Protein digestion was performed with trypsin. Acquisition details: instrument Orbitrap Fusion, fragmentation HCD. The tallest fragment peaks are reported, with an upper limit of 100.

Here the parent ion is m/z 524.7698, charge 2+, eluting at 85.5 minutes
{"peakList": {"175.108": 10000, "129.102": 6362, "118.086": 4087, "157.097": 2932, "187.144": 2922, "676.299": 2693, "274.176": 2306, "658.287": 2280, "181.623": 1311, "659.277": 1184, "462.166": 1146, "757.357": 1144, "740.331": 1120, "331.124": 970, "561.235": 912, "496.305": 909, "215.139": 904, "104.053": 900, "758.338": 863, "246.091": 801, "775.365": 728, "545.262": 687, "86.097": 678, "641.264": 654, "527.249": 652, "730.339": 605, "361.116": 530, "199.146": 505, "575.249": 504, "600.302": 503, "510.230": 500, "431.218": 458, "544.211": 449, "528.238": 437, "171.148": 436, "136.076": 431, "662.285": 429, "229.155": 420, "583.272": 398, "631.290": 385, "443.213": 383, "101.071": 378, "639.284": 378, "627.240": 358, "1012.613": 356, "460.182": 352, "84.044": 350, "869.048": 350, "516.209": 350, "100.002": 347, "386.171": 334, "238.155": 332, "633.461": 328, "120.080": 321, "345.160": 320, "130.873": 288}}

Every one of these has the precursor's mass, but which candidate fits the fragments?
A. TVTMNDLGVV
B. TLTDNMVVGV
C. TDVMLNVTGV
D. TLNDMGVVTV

B, peptide TLTDNMVVGV. Matches (b and y ions) = 4 for A, 8 for B, 2 for C and 3 for D.

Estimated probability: 0.99
Matched peaks:
imm. L/I 86.097
imm. M 104.053
y1 118.086
y2-H2O 157.097
internal-VV-CO 171.148
y2 175.108
a2 187.144
internal-VV 199.146
b2 215.139
internal-NM 246.091
y3 274.176
internal-TDN 331.124
internal-NMV 345.160
internal-DNM 361.116
b4 431.218
internal-TDNM 462.166
b5-H2O 527.249
b5 545.262
b6-H2O 658.287
b6-NH3 659.277
b6 676.299
b7-H2O 757.357
b7-NH3 758.338
b7 775.365